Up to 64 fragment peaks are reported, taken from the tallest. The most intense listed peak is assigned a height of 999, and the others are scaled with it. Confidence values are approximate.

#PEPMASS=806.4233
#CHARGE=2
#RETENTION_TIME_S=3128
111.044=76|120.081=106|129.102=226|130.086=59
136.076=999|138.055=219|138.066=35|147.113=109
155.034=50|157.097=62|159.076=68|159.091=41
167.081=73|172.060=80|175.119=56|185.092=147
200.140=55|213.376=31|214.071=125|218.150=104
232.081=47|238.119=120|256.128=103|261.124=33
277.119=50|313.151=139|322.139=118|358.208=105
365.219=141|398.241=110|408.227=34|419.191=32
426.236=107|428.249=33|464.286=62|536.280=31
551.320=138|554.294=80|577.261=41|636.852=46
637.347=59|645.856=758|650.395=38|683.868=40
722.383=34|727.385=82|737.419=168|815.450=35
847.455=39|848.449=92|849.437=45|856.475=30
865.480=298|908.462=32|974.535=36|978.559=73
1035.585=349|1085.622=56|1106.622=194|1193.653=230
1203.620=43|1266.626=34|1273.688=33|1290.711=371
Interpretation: TGYPSAGIQSVSVFAK
Estimated probability: 99%
Runners-up: none close
Matched intensity: 79%; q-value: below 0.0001; Residues whose order the peaks leave open: T1-G2, S10-V11
Ions assigned:
y1	147.113
y2	218.150
y3	365.219
y4	464.286
y5	551.320
y7	737.419
y8	865.480
y9	978.559
y10	1035.585
y11	1106.622
y12	1193.653
y13	1290.711
y13^2+	645.856
y14^2+	727.385
b2	159.076
b3	322.139
b4	419.191
b6	577.261
y1-H2O	129.102
y1-NH3	130.086
y2-H2O	200.140
y8-NH3	848.449
y13-NH3	1273.688
y13-H2O^2+	636.852
y13-NH3^2+	637.347
PS-CO internal	157.097
PS-H2O internal	167.081
PS internal	185.092
PSA-H2O internal	238.119
PSA internal	256.128
YP internal	261.124
PSAG internal	313.151
PSAGI internal	426.236
IQSV internal	428.249
PSAGIQ internal	554.294
immonium F	120.081
immonium Y	136.076

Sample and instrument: Derived from Maribacter sp. MAR_2009_72. Conditions of this sample: strain: MAR_2009_72 (DSM 29384); material: cells; medium: HaHa_100V with 0.3 g/L casamino acids; treatment: galactose; dose: 2 g/L; time: harvest at OD600 0.25. Digestion: trypsin. Acquisition: HCD on Q Exactive HF.